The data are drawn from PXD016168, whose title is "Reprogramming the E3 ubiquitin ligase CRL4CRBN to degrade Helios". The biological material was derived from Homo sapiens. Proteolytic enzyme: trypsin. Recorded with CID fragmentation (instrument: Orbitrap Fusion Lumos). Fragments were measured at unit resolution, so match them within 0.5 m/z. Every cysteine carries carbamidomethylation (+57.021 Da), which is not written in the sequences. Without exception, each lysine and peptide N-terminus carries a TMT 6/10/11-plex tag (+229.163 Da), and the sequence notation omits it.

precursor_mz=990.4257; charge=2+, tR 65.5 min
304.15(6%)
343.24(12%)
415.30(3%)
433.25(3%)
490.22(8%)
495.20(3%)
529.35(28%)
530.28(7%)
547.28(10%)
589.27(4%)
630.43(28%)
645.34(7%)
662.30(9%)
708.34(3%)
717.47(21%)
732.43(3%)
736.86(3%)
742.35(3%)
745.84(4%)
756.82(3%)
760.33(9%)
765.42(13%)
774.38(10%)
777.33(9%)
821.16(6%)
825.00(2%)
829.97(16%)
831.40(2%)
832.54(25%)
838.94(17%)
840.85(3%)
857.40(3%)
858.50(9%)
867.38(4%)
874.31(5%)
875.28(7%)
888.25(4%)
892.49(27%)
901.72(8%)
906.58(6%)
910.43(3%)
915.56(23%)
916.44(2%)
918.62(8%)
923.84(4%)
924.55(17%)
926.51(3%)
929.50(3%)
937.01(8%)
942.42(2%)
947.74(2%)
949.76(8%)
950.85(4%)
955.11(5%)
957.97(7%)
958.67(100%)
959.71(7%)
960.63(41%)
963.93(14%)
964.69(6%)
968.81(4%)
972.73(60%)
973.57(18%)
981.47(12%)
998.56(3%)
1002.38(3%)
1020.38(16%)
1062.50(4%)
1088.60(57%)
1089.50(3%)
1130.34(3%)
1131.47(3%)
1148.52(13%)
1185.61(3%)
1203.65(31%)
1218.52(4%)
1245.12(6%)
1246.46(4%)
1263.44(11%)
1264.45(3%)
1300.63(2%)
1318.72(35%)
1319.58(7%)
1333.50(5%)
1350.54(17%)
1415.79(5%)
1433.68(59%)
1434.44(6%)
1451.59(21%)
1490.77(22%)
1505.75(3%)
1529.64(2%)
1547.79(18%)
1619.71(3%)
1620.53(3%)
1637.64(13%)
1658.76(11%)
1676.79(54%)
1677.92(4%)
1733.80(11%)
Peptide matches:
1. LWTSDQQDDDGGEGNN 0.99
Mods: only the fixed ones
Molecular formula: C77[13C]4H119N22[15N]O35
Calculated mass: 1978.8343 Da
Precursor mass error: +1.3 ppm
Explained intensity: 60%
Backbone bonds with an ion: 14 of 15
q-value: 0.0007
Source protein: 14-3-3 protein gamma (YWHAG, P61981)
Residues: 232-247
Neutral mass: 1978.837 Da
Cleavage: one end was not made by the enzyme
Order taken from the database: none
Annotation:
1433.68  b10
1088.60  b7
1676.79  b13
960.63  b6
1318.72  b9
1203.65  b8
529.35  b2
630.43  b3
892.49  y9
832.54  b5
1490.77  b11
1451.59  y14
717.47  b4
1547.79  b12
1350.54  y13
1020.38  y10
1637.64  y15
1148.52  y11
981.47  prec-H2O²⁺
343.24  b1
1658.76  b13-H2O
1263.44  y12
1733.80  b14
547.28  y6
662.30  y7
777.33  y8
760.33  y8-NH3
490.22  y5
875.28  y9-NH3
645.34  y7-NH3
1319.58  b9+i
304.15  y3
1333.50  y13-NH3
874.31  y9-H2O
1415.79  b10-H2O
1246.46  y12-NH3
1677.92  b13+i
1185.61  b8-H2O
1131.47  y11-NH3
1619.71  y15-H2O
415.30  y4-H2O
1002.38  y10-H2O
1264.45  y12+i
433.25  y4
1620.53  y15-H2O+i
1089.50  b7+i
1300.63  b9-H2O
1529.64  b12-H2O